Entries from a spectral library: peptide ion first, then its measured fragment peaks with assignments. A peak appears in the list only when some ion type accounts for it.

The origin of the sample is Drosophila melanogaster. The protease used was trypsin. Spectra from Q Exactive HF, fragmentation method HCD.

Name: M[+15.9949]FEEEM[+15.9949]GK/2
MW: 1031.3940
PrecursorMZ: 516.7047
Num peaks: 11
84.082 32 imm K-NH3
120.081 21 imm F
129.103 52 y1-H2O
147.113 29 y1
204.135 26 y2
267.118 100 a2
351.173 23 y3
480.217 27 y4
591.255 22 y5-H2O
609.261 53 y5
738.304 72 y6
Confidence: near certain

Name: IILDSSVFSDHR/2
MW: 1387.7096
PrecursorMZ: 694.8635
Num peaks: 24
120.081 5 imm F
175.120 13 y1
199.181 91 a2
201.124 4 internal LD-CO
227.176 52 b2
229.118 8 internal LD
312.178 70 y2
316.153 5 internal LDS
340.263 4 b3
342.204 4 internal ILD
455.282 5 b4
467.723 6 y8^2
514.240 11 y4
581.782 9 y10^2
643.299 4 y5-H2O
661.307 40 y5
760.377 18 y6
847.410 19 y7
934.442 43 y8
1031.474 5 y9-H2O
1049.469 51 y9
1144.542 9 y10-H2O
1162.551 100 y10
1275.625 5 y11
Confidence: near certain